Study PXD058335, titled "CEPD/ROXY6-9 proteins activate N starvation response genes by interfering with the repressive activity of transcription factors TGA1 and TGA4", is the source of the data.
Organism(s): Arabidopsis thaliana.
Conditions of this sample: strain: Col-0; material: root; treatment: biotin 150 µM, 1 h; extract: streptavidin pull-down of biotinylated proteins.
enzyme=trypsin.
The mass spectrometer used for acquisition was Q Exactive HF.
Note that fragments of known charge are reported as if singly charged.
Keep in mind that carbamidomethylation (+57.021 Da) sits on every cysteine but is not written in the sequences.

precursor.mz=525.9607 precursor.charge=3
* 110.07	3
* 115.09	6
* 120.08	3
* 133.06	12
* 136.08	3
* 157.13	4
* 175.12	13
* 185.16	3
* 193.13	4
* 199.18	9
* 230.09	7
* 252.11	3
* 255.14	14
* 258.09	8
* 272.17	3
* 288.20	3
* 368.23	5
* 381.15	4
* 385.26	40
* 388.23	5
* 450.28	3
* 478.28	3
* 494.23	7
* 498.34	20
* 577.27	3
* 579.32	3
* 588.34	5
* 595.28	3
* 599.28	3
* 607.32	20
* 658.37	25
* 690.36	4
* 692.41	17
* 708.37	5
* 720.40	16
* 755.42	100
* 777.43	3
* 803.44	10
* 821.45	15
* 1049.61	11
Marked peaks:
175.12  y(1) +R
288.20  y(2) +L
385.26  y(3) +P
193.13  y(3)(2+)
498.34  y(4) +L
658.37  y(5) +C
755.42  y(6) +P
478.28  b(4)
607.32  b(5) +E
720.40  b(6) +I
821.45  b(7) +T
368.23  y(3)-NH3
803.44  b(7)-H2O
199.18  a(2)
450.28  a(4)
579.32  a(5)
692.41  a(6)
230.09  internal PC-CO
252.11  internal NH
258.09  internal PC
381.15  internal NHE
494.23  internal LNHE
110.07  imm. H
ID: LLNHEITPCLPLR (prob. 0.99)
PTMs: only the fixed ones
Monoisotopic mass: 1574.8603 Da
Mass error: -0.0 ppm
Bond coverage: 9 of 12
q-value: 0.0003
Precursor neutral mass: 1574.860 Da